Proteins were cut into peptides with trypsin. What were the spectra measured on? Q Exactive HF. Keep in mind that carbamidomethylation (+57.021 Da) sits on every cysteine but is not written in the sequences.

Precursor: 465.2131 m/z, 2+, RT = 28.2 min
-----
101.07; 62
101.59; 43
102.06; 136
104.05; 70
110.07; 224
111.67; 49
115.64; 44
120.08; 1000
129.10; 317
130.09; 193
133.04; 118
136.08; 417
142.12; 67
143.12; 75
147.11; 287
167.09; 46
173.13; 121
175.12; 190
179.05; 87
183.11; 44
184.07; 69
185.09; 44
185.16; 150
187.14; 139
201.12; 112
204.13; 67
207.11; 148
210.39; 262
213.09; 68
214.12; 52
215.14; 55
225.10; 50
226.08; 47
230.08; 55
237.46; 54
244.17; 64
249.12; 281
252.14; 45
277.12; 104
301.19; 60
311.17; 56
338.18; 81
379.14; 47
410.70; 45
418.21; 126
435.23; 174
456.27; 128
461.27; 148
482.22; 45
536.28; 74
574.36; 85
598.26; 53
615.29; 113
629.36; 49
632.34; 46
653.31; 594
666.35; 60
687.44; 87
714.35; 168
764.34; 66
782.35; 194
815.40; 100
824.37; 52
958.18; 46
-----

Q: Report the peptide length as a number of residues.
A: Residues: 7.

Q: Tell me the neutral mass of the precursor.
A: From (m/z − 1.00728) × 2 we get 928.412 Da.

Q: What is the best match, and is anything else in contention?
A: FESMPYR (0.95)

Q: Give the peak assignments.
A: 102.06 -> imm. E, 104.05 -> imm. M, 120.08 -> imm. F, 136.08 -> imm. Y, 175.12 -> y1, 249.12 -> a2, 277.12 -> b2, 338.18 -> y2, 418.21 -> y3-NH3, 435.23 -> y3, 653.31 -> y5, 764.34 -> y6-H2O, 782.35 -> y6

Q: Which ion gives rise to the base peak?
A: m/z 120.08 = imm. F; the immonium ion of phenylalanine.

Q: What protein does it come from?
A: Serine hydroxymethyltransferase (LOC116295461, A0A6P8HUZ8, Actinia tenebrosa), residues 180 to 186.